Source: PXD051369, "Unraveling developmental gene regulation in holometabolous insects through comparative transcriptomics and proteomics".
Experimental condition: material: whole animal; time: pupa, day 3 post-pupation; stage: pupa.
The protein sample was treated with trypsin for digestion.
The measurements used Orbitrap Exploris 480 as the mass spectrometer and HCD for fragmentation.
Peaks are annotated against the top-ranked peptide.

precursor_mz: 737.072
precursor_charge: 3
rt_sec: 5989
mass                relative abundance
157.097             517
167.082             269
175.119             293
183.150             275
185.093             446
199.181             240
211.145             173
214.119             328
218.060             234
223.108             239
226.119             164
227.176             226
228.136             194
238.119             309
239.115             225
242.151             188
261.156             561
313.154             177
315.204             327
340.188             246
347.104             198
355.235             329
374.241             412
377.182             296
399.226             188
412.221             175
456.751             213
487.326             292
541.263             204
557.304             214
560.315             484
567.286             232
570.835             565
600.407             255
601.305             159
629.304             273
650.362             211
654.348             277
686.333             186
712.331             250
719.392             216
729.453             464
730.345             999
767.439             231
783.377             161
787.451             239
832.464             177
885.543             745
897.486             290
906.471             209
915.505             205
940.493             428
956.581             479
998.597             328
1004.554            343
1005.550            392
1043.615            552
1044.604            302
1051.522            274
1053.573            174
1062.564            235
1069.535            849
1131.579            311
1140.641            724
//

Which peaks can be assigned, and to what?
261.156 y2 +NK, 374.241 y3 +L, 487.326 y4 +L, 600.407 y5 +L, 729.453 y6 +E, 885.543 y8 +GV, 956.581 y9 +A, 1043.615 y10 +S, 570.835 y11^2+ +P, 629.304 b5, 730.345 b6 +T, 940.493 b8 +PL, 1069.535 b9 +E, 1051.522 b9-H2O, 223.108 a2, 157.097 int. GV, 167.082 int. PS-H2O, 183.150 int. PL-CO, 185.093 int. PS, 199.181 int. LL-CO, 211.145 int. PL, 227.176 int. LL, 228.136 int. LN, 239.115 int. HT, 242.151 int. LQ, 313.154 int. PSAG, 340.188 int. PLE, 399.226 int. GVEL, 412.221 int. PSAGV, 541.263 int. PSAGVE

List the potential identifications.
1. YSLQHTPLEPSAGVELLLNK (fairly confident)

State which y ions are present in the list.
y2, y3, y4, y5, y6, y8, y9, y10 and y11.

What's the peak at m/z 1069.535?
At m/z 1069.535: b9, corresponding to the first 9 residues (YSLQHTPLE), charge 1+.